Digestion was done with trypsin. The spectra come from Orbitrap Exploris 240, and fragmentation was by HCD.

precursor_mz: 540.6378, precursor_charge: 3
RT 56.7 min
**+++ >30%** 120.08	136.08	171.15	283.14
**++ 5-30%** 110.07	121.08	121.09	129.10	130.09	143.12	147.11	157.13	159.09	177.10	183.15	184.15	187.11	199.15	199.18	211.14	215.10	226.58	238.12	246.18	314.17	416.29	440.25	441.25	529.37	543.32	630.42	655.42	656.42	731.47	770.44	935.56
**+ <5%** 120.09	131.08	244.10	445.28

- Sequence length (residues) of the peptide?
  It has 17 residues.

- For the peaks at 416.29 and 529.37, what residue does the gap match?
  Difference 113.08, in line with leucine or isoleucine (L/I) (residue mass 113.08).

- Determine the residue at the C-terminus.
  Lysine, i.e. K.

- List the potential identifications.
  VVDVGGGTGFTTLGIVK
Probability: 99%

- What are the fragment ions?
  - immonium F, 120.08
- y1-H2O, 129.10
- y1-NH3, 130.09
- y1, 147.11
- a2, 171.15
- internal VD-CO, 187.11
- b2, 199.15
- internal VD, 215.10
- y2, 246.18
- b3, 314.17
- y4, 416.29
- y5, 529.37
- y6, 630.42
- y7, 731.47
- y9, 935.56

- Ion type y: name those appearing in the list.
  y1, y2, y4, y5, y6, y7 and y9.

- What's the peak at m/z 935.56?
  The signal at m/z 935.56 corresponds to y9, namely the last 9 residues (GFTTLGIVK), charge 1+.

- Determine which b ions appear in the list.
  b2 and b3.

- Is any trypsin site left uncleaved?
  None present.